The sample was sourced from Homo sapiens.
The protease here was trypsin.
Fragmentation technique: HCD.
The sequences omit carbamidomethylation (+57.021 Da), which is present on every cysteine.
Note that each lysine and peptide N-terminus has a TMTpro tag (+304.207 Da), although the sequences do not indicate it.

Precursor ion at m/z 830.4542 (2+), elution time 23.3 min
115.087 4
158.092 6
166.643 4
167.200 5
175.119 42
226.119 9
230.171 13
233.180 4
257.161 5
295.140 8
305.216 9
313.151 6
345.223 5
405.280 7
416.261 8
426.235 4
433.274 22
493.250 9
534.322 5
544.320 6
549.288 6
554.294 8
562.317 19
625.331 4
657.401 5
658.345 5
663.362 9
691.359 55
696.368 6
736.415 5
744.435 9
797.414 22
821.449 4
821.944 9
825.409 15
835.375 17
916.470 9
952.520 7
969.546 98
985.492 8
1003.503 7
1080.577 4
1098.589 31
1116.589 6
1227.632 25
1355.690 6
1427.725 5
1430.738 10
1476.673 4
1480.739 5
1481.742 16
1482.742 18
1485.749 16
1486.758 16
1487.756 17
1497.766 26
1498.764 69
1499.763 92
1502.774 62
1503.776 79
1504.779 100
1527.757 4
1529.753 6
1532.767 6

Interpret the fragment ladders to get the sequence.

The precursor appears at m/z 830.4542 with charge 2+; its neutral mass is 1658.894 Da.

y series, read from the C-terminus, starting from water plus a proton (19.018):
y1 175.119: +156.101 = R
y3 345.223: +170.104 = a gap, perhaps A + V, or G + L/I
y4 416.261: +71.038 = A
y5 544.320: +128.059 = Q
y6 657.401: +113.081 = L/I
y7 744.435: +87.034 = S
y9 969.546: +225.111 = a gap, perhaps P + Q
y10 1098.589: +129.043 = E
y11 1227.632: +129.043 = E
MH+ - last y ion: 432.27 = Q with the terminal +304.21

Take a proton (1.007) as the start and read the b series from the N-terminus:
b1 433.274: +432.267 = Q with the terminal +304.21
b2 562.317: +129.043 = E
b3 691.359: +129.042 = E
b5 916.470: +225.111 = a gap, perhaps P + Q
b6 1003.503: +87.033 = S
b7 1116.589: +113.086 = L/I

Together the steps give QEE<gap 225.111>SLQA<gap 170.104>R, with each open stretch written as its mass. L = Leu or Ile.

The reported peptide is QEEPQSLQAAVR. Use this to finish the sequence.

225.111 = PQ (calculated 225.111)
170.104 = AV (calculated 170.106)
The peptide's calculated mass is 1658.891 Da.

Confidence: 0.99
Fragment annotation:
969.546 y(9)
691.359 b(3)
175.119 y(1)
1098.589 y(10)
1227.632 y(11)
433.274 b(1)
562.317 b(2)
663.362 a(3)
916.470 b(5)
305.216 cleaved tag
821.944 prec-NH3(2+)
744.435 y(7)
985.492 b(6)-H2O
295.140 int(PQS-H2O)
554.294 int(PQSLQ)
416.261 y(4)
1003.503 b(6)
952.520 y(9)-NH3
405.280 a(1)
544.320 y(5)
313.151 int(PQS)
158.092 y(1)-NH3
1116.589 b(7)
534.322 a(2)
257.161 y(2)-NH3
657.401 y(6)
345.223 y(3)
1080.577 y(10)-H2O
426.235 int(PQSL)
821.449 prec-H2O(2+)
625.331 int(PQSLQA)